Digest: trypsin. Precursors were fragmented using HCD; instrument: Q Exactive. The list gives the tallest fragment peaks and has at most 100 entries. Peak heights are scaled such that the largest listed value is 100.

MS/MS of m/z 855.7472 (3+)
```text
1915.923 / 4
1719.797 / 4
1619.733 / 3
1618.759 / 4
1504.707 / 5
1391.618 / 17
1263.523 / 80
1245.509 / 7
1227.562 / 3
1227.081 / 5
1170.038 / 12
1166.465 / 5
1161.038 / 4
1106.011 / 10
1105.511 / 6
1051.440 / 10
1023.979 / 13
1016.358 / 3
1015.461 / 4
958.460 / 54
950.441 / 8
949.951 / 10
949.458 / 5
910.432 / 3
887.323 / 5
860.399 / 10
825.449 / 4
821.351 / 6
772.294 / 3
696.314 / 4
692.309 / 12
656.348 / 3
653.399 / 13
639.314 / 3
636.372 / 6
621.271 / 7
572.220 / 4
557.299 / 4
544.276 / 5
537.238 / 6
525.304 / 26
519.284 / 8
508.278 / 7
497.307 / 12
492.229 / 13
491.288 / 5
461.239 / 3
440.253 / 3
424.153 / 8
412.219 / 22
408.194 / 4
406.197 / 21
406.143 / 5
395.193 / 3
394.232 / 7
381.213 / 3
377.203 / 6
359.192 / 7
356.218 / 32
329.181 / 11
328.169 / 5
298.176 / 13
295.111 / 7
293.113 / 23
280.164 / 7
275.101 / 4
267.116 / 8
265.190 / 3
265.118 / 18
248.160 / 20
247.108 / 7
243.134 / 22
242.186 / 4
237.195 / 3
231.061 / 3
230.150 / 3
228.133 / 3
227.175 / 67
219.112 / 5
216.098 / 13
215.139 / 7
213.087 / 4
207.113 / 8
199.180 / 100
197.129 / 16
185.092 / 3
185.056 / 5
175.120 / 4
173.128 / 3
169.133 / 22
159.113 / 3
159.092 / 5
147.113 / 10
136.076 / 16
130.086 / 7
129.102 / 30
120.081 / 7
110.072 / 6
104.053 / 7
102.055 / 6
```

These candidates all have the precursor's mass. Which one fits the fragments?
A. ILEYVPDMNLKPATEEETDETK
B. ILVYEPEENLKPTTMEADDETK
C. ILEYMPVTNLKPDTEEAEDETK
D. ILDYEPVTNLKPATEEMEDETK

Option C.

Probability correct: 0.99
Identified fragments:
ion	m/z
a2	199.180
y11	1263.523
b2	227.175
y17++	958.460
b3	356.218
y1-H2O	129.102
internal PVTNL	525.304
internal EY	293.113
internal PVTN	412.219
internal LE	243.134
internal PV-CO	169.133
internal LEY	406.197
y2	248.160
internal EY-CO	265.118
y12	1391.618
Y immonium	136.076
internal PV	197.129
internal TN	216.098
internal PVTNLK	653.399
y18++	1023.979
internal PVT	298.176
y4	492.229
y6	692.309
y20++	1170.038
internal TNL	329.181
y15++	860.399
y17-NH3++	949.951
y1	147.113
y19++ isotope	1106.011
y9	1051.440
internal YM-CO	267.116
internal EYM	424.153
b4	519.284
internal YM	295.111
y3-H2O	359.192
internal LE-CO	215.139
y11-H2O	1245.509
internal PVT-H2O	280.164
y5	621.271
M immonium	104.053
y1-NH3	130.086
y3	377.203
internal LEYM	537.238
y7	821.351
y19++	1105.511
E immonium	102.055
y13	1504.707
internal EYM-H2O	406.143
internal MPV	328.169
y10	1166.465
y17-H2O++	949.458
a4	491.288
y15	1719.797
y18-NH3++	1015.461
internal EY-H2O	275.101
y12++	696.314
internal LK	242.186
internal PD	213.087
y17	1915.923
internal PDTEE	572.220
y20-H2O++	1161.038
internal PD-CO	185.092
internal NL	228.133
y2-H2O	230.150